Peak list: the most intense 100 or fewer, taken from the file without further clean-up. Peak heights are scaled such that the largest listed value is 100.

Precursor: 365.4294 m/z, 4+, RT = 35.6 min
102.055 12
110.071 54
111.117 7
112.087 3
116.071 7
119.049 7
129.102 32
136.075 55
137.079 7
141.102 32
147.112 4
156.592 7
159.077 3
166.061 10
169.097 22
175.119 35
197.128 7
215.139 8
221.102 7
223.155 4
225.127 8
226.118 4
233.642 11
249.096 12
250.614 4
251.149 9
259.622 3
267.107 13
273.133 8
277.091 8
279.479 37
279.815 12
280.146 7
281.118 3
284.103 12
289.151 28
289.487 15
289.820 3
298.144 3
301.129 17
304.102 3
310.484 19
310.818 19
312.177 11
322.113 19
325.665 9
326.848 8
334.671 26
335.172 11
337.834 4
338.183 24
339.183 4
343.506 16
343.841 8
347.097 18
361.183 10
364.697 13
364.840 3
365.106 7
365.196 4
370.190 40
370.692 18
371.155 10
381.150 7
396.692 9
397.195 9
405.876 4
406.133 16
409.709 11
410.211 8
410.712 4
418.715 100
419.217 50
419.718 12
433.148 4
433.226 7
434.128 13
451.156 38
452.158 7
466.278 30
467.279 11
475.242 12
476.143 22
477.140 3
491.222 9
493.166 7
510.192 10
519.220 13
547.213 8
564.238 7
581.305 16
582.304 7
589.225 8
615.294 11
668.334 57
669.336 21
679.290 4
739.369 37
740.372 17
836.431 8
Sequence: NEHELPASDKYR
Posterior probability: 99%
Chemical formula: C62H95N19O22
Theoretical neutral mass: 1457.6899 Da
Taxon: Homo sapiens
Precursor neutral mass: 1457.688 Da
Stretches of unproven order: N1-E2
What each peak is: {"418.715": "y(7)^2+", "668.334": "y(5)", "136.075": "Imm-Y", "110.071": "Imm-H", "419.217": "y(7)^2+ isotope", "370.190": "y(6)^2+", "739.369": "y(6)", "279.479": "y(7)^3+", "175.119": "y(1)", "141.102": "internal PA-CO", "466.278": "y(3)", "334.671": "y(5)^2+", "338.183": "y(2)", "169.097": "internal PA", "669.336": "y(5) isotope", "370.692": "y(6)^2+ isotope", "740.372": "y(6) isotope", "581.305": "y(4)", "267.107": "internal EH", "279.815": "y(7)^3+ isotope", "249.096": "internal EH-H2O", "419.718": "y(7)^2+ 2nd isotope", "102.055": "Imm-E", "335.172": "y(5)^2+ isotope", "467.279": "y(3) isotope", "233.642": "y(3)^2+", "409.709": "y(7)-H2O^2+", "371.155": "internal PASD", "510.192": "b(4)", "361.183": "y(6)-H2O^2+", "325.665": "y(5)-H2O^2+", "225.127": "y(3)-NH3^2+", "410.211": "y(7)-H2O^2+ isotope", "836.431": "y(7)", "493.166": "b(4)-NH3", "280.146": "y(7)^3+ 2nd isotope", "582.304": "y(4) isotope", "137.079": "Imm-Y isotope", "381.150": "b(3)", "339.183": "y(2) isotope", "405.876": "y(10)^3+", "410.712": "y(7)-H2O^2+ 2nd isotope", "159.077": "internal AS", "112.087": "Imm-R-NH3"}

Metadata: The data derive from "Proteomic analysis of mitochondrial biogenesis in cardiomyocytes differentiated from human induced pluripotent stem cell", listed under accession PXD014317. Organisms in this study: Homo sapiens and Mus musculus. The sample: material: iPSC-derived cardiomyocytes; time: day 105 of differentiation; extract: mitochondria-enriched protein extract. The proteins were cleaved with trypsin. Mass spectrometer: Q Exactive.